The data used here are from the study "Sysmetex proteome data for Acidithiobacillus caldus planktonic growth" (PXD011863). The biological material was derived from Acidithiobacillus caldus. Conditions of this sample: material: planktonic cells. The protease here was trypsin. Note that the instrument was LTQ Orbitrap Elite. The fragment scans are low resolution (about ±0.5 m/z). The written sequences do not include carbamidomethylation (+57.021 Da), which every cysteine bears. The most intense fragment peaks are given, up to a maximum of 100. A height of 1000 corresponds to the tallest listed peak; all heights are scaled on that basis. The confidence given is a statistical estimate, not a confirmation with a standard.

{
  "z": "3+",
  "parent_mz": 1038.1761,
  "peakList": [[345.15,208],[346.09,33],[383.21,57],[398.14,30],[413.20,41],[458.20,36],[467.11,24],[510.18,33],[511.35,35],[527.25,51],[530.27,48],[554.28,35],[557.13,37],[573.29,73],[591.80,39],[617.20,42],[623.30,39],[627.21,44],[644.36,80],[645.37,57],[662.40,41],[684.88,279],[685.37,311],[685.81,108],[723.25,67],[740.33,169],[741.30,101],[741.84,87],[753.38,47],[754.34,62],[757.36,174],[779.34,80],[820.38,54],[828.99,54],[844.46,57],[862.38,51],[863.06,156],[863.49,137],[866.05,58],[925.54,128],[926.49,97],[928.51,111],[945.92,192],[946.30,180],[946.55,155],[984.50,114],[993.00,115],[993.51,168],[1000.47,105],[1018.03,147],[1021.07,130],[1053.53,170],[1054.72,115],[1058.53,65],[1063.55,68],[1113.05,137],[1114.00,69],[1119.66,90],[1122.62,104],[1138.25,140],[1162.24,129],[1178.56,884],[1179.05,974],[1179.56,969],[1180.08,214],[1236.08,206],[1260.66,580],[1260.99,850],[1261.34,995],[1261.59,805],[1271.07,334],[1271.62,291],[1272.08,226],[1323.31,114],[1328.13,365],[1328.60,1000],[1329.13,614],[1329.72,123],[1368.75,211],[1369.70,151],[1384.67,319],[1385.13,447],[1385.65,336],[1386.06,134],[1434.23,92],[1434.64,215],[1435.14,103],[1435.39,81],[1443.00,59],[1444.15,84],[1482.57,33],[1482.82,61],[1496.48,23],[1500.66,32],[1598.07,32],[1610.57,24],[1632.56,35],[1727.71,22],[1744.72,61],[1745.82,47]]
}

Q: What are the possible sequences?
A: {"MNVIDAINQEEMGADLPAFGAGDTVAVHVK": "near certain, 99%"}

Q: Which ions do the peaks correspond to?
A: y3 383.21 | y7 753.38 | y9 925.54 | y11 1053.53 | y13 1271.62 | y14 1368.75 | y14^2+ 685.37 | y15^2+ 741.84 | y18^2+ 863.06 | y19^2+ 928.51 | y20^2+ 993.00 | y23^2+ 1179.05 | y25^2+ 1271.07 | y26^2+ 1328.60 | y27^2+ 1385.13 | b3 345.15 | b4 458.20 | b5 573.29 | b6 644.36 | b7 757.36 | b16 1744.72 | b7-NH3 740.33 | y28^2+ or b28^2+ 1434.23 | b7-NH3 isotope 741.30 | y9 isotope 926.49 | y11 isotope 1054.72 | y14 isotope 1369.70 | b16 isotope 1745.82

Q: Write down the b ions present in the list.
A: b3, b4, b5, b6, b7 and b16.